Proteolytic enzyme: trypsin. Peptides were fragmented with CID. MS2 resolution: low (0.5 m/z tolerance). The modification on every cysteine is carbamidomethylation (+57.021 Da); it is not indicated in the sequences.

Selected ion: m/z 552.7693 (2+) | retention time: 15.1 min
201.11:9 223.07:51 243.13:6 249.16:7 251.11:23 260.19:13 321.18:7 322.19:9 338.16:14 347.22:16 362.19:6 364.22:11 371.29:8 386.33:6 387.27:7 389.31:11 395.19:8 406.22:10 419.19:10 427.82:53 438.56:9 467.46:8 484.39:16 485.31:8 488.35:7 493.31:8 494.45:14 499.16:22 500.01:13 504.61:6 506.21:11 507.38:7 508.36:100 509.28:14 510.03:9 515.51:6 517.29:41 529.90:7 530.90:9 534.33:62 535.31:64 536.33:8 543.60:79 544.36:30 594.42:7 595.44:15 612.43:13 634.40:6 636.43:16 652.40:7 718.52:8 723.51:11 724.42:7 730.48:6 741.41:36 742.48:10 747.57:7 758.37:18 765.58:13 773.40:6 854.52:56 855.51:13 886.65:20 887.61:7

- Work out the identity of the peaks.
  347.22: y3 +KEA, 484.39: y4 +H, 612.43: y5 +Q, 741.41: y6 +E, 854.52: y7 +L, 427.82: y7(2+), 251.11: b2 +SY, 364.22: b3 +L, 493.31: b4 +E, 758.37: b6 +QH, 508.36: b8(2+) +KE, 201.11: y2-18, 594.42: y5-18, 223.07: a2, 730.48: a6, 543.60: prec-18(2+), 742.48: y6 isotope, 855.51: y7 isotope

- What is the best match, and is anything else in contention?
  SYLEQHKEA, probability 99%

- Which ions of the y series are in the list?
  y3, y4, y5, y6 and y7.

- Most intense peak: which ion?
  m/z 508.36 is identified as b8(2+), representing the first 8 residues (SYLEQHKE), charge 2+.